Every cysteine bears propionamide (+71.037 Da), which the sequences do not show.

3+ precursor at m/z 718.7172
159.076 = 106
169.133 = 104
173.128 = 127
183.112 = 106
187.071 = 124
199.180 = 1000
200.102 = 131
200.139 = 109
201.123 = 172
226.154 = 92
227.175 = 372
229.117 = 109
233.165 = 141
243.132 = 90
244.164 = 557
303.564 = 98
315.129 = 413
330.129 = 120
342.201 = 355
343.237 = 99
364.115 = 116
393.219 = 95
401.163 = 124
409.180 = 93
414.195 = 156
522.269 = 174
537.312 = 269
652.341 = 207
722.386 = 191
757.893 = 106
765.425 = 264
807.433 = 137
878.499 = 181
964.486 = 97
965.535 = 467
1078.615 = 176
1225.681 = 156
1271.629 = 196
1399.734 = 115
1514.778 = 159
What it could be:
#1 LLDAQVDSSFLSLLDGHVPK	very strong
Modifications: none
Error: -3.3 ppm
Matched intensity: 80%
Cleavages seen: 14 of 19
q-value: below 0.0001
Taxon: Bos taurus
Precursor neutral mass: 2153.130 Da
Assignments:
a2: 199.18
y2: 244.16
y9: 965.54
int(DAQ): 315.13
b2: 227.18
b3: 342.20
y5: 537.31
y7: 765.43
y6: 652.34
y8: 878.50
y10: 1078.62
int(LS): 201.12
y14: 1514.78
y11: 1225.68
int(DAQV): 414.20
y15^2: 807.43
int(AQ): 200.10
int(LS-CO): 173.13
int(DA): 187.07
y13: 1399.73
int(LD): 229.12
y14^2: 757.89
int(LS-H2O): 183.11
int(DA-CO): 159.08
y3: 343.24
y18^2: 964.49
int(DGHV): 409.18
y2-H2O: 226.15

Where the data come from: Biological source: Bos taurus. enzyme=trypsin. The instrument used was Q Exactive HF.